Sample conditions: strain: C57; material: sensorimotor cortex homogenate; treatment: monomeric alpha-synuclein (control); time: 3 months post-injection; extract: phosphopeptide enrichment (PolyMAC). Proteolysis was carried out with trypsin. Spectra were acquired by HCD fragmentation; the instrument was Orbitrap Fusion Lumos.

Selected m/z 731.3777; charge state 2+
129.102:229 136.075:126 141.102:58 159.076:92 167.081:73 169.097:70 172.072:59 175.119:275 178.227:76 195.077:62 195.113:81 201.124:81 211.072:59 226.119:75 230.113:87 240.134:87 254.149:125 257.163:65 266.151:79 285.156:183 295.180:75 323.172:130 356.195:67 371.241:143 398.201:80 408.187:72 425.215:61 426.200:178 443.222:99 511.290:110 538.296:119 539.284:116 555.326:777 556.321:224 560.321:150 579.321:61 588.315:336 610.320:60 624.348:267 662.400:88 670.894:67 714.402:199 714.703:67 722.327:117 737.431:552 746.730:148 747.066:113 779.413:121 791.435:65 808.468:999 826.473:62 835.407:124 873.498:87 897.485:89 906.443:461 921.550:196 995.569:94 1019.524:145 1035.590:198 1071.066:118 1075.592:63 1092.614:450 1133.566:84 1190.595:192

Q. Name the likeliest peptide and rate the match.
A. ASIGNIALS(+79.97)PSPVR
Confidence in the match: confident, 98%

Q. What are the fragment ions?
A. 159.076 [b2+], 172.072 [internal-GN], 175.119 [y1+], 201.124 [internal-SI], 254.149 [b3-H2O+], 257.163 [y2-NH3+], 285.156 [internal-IGN], 356.195 [internal-GNIA], 371.241 [y3+], 425.215 [b5-H2O+], 426.200 [b5-NH3+], 443.222 [b5+], 538.296 [b6-H2O+], 539.284 [b6-NH3+], 555.326 [y5+], 610.320 [b7-NH3+], 624.348 [y6-H3PO4+], 722.327 [y6+], 737.431 [y7-H3PO4+], 808.468 [y8-H3PO4+], 835.407 [y7+], 906.443 [y8+], 921.550 [y9-H3PO4+], 1019.524 [y9+], 1035.590 [y10-H3PO4+], 1092.614 [y11-H3PO4+], 1133.566 [y10+], 1190.595 [y11+]

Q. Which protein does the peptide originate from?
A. SH3-containing GRB2-like protein 3-interacting protein 1 (Sgip1, Q8VD37), residues 141 to 154.

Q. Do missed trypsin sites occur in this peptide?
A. Zero.

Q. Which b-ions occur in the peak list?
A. b2 and b5.

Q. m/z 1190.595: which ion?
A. The signal at m/z 1190.595 corresponds to y11+, namely the last 11 residues (GNIALSPSPVR), charge 1+.